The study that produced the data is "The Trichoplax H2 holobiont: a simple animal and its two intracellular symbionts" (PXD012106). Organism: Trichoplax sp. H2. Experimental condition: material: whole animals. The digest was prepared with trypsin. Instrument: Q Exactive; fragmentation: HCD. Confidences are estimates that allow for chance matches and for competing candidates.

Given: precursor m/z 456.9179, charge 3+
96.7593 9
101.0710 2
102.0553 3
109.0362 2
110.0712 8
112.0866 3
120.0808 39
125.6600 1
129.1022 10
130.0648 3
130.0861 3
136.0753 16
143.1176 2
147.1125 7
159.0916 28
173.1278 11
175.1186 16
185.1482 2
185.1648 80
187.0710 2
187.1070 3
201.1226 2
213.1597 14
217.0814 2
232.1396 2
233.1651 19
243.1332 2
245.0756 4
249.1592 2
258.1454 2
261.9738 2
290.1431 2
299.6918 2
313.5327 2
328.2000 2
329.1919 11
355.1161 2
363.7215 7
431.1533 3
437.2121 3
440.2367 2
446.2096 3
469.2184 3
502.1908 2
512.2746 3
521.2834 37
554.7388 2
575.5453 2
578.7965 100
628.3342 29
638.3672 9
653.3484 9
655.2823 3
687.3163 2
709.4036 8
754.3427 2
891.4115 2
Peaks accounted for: y1 (175.1186) | y2 (232.1396) | y3 (329.1919) | y5^2+ (299.6918) | y6^2+ (328.2000) | y7^2+ (363.7215) | y9^2+ (521.2834) | y10^2+ (578.7965) | y11^2+ (628.3342) | b2 (213.1597) | y6-NH3 (638.3672) | y7-NH3 (709.4036) | a2 (185.1648) | int(DE-CO) (217.0814) | int(DE) (245.0756) | int(DEW) (431.1533) | int(DEWA) (502.1908) | E immonium (102.0553) | R-NH3 immonium (112.0866) | W immonium (159.0916)
Leading candidate: IVDEWAGLRPGR
Chance of being right: 99%
Elemental formula: C61H97N19O17; Theoretical neutral mass: 1367.7310 Da; Precursor error: +0.6 ppm; Matched intensity: 65%; Backbone bonds with an ion: 9 of 11; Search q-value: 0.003; From protein: FAD dependent oxidoreductase domain-containing protein (TRIADDRAFT_64116, B3S2T6); Observed mass: 1367.732 Da; Residues the ladder does not order: E4-W5, L8-R9